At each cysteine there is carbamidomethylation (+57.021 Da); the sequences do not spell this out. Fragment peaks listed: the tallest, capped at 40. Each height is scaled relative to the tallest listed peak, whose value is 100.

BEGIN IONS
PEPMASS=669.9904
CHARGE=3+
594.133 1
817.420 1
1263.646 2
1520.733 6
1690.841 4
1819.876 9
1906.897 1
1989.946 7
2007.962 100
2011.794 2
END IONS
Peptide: TSEGLEQK[hydroxyisobutyryl]SHFESSTVR - long shot, 35%
Neutral mass: 2006.949 Da
Assignments: 2007.962 p, 1819.876 y15, 1520.733 y12, 1690.841 y14, 1263.646 y10, 817.420 y13++, 1906.897 y16

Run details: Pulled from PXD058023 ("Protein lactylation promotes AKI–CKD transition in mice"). The sample originates from Mus musculus. The sample: material: kidney. enzyme=trypsin. The peptides were measured on timsTOF Pro. Processing: isotope clusters collapsed and converted to charge 1; other peaks left as measured.